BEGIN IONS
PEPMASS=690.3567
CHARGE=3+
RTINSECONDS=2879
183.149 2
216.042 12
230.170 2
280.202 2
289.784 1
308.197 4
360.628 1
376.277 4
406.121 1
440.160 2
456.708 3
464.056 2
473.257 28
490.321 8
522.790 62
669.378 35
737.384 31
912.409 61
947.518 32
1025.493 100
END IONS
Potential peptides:
1) (tmt)-QDPVY(ph)IPPISC(cam)NK(tmt) 0.99
Formula: C84[13C]8H148N19[15N]2O28PS; Theoretical neutral mass: 2068.0470 Da; Matched intensity: 97%; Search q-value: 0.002
Explained peaks:
m/z 376.28: y1 +K(tmt)
m/z 490.32: y2 +N
m/z 737.38: y4 +SC(cam)
m/z 947.52: y6 +PI
m/z 522.79: y7^2 +P
m/z 473.26: b2 +(tmt)-QD
m/z 669.38: b4 +PV
m/z 912.41: b5 +Y(ph)
m/z 1025.49: b6 +I
m/z 308.20: internal IPP
m/z 440.16: internal PVY(ph)
m/z 216.04: imm. Y(ph)
m/z 230.17: whole tag

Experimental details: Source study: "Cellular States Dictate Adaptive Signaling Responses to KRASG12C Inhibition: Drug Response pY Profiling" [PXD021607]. Species of origin: Homo sapiens. Proteolysis: trypsin. The instrument used was Q Exactive.